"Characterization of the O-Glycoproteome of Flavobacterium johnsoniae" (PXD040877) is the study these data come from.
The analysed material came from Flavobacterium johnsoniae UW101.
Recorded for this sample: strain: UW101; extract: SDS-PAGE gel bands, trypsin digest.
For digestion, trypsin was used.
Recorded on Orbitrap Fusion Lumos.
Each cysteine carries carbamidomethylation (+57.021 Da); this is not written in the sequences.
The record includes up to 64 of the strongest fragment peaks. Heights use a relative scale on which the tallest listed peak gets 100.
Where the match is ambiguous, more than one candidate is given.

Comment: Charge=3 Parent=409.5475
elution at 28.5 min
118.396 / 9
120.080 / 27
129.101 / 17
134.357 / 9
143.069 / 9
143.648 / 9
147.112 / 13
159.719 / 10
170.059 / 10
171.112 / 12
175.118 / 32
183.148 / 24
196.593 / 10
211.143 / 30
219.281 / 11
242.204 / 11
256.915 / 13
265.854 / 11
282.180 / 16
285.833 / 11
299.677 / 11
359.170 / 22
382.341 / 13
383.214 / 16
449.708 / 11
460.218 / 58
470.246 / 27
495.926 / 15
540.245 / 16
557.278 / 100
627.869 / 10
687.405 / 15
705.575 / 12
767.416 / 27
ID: TPFNPLSSAHR (98%)
Mods: none
Calculated monoisotopic mass: 1225.6204 Da
Error: +0.2 ppm
Backbone bonds with an ion: 4 of 10
Organism: Flavobacterium johnsoniae
Annotated peaks: 120.080 Imm-F; 171.112 a(2); 175.118 y(1); 183.148 PL-CO internal; 211.143 PL internal; 359.170 PFN internal; 383.214 y(3); 460.218 b(4); 470.246 y(4); 540.245 b(5)-NH3; 767.416 y(7)